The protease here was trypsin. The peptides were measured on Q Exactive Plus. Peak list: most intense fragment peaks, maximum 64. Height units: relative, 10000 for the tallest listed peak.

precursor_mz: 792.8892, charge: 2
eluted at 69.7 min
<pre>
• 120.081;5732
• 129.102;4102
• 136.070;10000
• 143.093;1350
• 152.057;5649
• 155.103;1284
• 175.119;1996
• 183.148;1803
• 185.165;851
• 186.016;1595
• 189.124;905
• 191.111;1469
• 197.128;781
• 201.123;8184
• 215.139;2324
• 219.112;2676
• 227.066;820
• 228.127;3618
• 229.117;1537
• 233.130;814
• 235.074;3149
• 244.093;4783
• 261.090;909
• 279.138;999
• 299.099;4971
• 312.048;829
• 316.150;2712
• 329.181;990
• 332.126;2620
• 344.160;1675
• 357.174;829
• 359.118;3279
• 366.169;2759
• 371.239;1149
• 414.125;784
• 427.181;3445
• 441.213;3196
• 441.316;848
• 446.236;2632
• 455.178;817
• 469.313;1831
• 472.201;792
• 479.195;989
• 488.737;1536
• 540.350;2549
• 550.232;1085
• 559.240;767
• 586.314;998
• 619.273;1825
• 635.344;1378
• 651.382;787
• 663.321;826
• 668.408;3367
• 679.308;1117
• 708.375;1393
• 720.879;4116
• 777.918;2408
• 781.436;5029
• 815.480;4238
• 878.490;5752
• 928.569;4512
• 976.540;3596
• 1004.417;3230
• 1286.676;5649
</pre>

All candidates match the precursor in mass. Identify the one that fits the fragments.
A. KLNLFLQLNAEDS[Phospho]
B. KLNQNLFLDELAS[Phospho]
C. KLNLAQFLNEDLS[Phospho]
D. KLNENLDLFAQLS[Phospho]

Final answer: C, KLNLAQFLNEDLS[Phospho]. Matched b and y ions stand at 2 for A, 1 for B, 9 for C and 3 for D.

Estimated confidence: 99%
Interpreted peaks:
| m/z | ion |
|---|---|
| 120.081 | F immonium |
| 186.016 | y1 |
| 201.123 | y2-H3PO4 |
| 299.099 | y2 |
| 316.150 | y3-H3PO4 |
| 357.174 | int. LNE |
| 359.118 | int. NED |
| 414.125 | y3 |
| 441.316 | a4 |
| 469.313 | b4 |
| 472.201 | int. LNED |
| 540.350 | b5 |
| 559.240 | y5-H3PO4 |
| 651.382 | b6-NH3 |
| 668.408 | b6 |
| 815.480 | b7 |
| 928.569 | b8 |
| 1286.676 | b11 |